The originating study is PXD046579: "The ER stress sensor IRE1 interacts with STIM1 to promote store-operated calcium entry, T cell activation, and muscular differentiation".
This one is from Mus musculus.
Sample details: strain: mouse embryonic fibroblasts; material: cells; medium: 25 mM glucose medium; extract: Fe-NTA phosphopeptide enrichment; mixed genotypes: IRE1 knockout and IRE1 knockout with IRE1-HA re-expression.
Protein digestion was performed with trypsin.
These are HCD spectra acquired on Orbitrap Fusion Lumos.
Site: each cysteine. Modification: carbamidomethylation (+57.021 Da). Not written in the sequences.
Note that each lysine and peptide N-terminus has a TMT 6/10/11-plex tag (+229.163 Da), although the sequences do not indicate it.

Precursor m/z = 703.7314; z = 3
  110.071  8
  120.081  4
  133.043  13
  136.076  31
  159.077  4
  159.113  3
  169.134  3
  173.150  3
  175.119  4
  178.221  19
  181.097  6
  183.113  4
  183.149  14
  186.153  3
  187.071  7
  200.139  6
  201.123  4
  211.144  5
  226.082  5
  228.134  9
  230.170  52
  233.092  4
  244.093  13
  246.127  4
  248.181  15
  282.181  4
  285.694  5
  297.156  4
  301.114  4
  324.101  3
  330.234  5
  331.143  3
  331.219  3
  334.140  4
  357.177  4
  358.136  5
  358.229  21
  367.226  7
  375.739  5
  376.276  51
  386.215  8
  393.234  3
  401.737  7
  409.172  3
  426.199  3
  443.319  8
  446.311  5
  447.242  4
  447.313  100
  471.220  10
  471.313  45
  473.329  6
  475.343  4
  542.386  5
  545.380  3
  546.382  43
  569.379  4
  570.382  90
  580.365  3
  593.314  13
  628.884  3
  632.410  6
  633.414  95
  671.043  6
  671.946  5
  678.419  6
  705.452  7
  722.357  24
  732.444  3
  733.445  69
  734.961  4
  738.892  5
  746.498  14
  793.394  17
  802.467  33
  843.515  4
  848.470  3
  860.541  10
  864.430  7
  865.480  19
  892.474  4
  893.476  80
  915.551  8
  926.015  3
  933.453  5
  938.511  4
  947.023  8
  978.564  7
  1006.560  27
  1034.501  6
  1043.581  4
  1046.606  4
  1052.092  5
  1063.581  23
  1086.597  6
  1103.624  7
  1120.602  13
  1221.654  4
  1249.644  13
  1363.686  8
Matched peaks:
m/z 447.313: y2+
m/z 633.414: y4+
m/z 570.382: b3+
m/z 893.476: b5+
m/z 733.445: b4+
m/z 230.170: whole tag
m/z 376.276: y1+
m/z 471.313: b2+
m/z 546.382: y3+
m/z 136.076: immonium Y
m/z 1006.560: b6+
m/z 1063.581: b7+
m/z 358.229: b1+
m/z 865.480: a5+
m/z 746.498: y5+
m/z 133.043: immonium C(cam)
m/z 244.093: internal-EN
m/z 1249.644: b9+
m/z 1120.602: b8+
m/z 860.541: y6+
m/z 228.134: internal-NL
m/z 443.319: a2+
m/z 1363.686: b10+
m/z 187.071: internal-GE
m/z 705.452: a4+
m/z 1103.624: y9+
m/z 978.564: a6+
m/z 1086.597: y9-NH3+
m/z 200.139: internal-NL-CO
m/z 226.082: internal-EN-H2O
m/z 542.386: a3+
m/z 358.136: internal-GGEN
m/z 330.234: a1+
m/z 183.113: internal-LS-H2O
m/z 1221.654: a9+
m/z 843.515: y6-NH3+
m/z 301.114: internal-GEN
m/z 201.123: internal-LS
m/z 357.177: internal-ENL
m/z 159.077: internal-GE-CO
m/z 1046.606: y8+
m/z 331.143: internal-CIG
m/z 324.101: internal-YC
Suggested sequence: QIVYCIGGENLSVAK - 0.99
PTMs: only the fixed ones
Calculated monoisotopic mass: 2108.1706 Da
Explained intensity: 72%
Backbone bonds with an ion: 14 of 14
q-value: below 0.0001
Organism: Mus musculus
Precursor neutral mass: 2108.172 Da
Stretches of unproven order: none